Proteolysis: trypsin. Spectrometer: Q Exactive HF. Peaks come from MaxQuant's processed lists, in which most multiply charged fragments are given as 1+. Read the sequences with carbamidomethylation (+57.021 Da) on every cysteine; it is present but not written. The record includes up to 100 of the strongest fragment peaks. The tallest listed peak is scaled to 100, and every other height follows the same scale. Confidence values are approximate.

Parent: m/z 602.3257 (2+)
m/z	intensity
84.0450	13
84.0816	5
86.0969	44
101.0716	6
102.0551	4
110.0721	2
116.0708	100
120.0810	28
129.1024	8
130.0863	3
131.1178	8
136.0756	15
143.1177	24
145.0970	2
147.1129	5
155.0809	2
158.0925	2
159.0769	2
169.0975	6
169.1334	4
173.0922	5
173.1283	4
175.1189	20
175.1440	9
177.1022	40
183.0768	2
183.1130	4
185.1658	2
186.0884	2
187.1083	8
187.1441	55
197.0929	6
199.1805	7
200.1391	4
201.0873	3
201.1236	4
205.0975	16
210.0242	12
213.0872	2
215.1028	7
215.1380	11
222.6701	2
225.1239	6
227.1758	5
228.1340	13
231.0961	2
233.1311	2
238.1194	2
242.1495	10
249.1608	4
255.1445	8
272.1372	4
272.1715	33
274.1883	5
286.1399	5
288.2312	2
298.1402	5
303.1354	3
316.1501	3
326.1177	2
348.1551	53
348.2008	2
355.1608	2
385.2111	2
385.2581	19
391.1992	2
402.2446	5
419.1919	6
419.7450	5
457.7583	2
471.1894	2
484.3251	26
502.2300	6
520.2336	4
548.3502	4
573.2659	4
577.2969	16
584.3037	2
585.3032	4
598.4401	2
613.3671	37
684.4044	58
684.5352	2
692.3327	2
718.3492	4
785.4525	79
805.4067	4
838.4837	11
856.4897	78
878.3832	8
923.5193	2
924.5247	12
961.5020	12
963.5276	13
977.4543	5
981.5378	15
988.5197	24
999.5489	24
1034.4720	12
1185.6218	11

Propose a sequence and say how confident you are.
GFE[+14.0157]ATAEVLPR
Match confidence: 90%

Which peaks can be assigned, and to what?
- y1, 175.12
- y2, 272.17
- y3, 385.26
- y4, 484.33
- y5, 613.37
- y6, 684.40
- y7, 785.45
- y8, 856.49
- y9, 999.55
- b2, 205.10
- b3, 348.16
- b4, 419.19
- y1-NH3, 158.09
- y2-NH3, 255.14
- y8-H2O, 838.48
- y8-H2O²⁺, 419.75
- y9-H2O, 981.54
- b5-H2O, 502.23
- b6-H2O, 573.27
- a2, 177.10
- a4, 391.20
- internal-AT-CO, 145.10
- internal-AT-H2O, 155.08
- internal-AT, 173.09
- internal-AE-H2O, 183.08
- internal-E[+14.0157]A-CO, 187.11
- internal-E[+14.0157]A-H2O, 197.09
- internal-AE, 201.09
- internal-E[+14.0157]A, 215.10
- internal-E[+14.0157]AT-H2O, 298.14
- internal-E[+14.0157]AT, 316.15
- imm. E-H2O, 84.05
- imm. L/I, 86.10
- imm. E, 102.06
- imm. F, 120.08

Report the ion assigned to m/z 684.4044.
At m/z 684.4044 the ion is y6, which denotes the last 6 residues (AEVLPR), charge 1+.

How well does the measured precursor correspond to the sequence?
The theoretical value, m/z 602.3220, yields a relative error of +6.1 ppm.

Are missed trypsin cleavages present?
Missed sites: 0.

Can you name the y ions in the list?
y1, y2, y3, y4, y5, y6, y7, y8 and y9.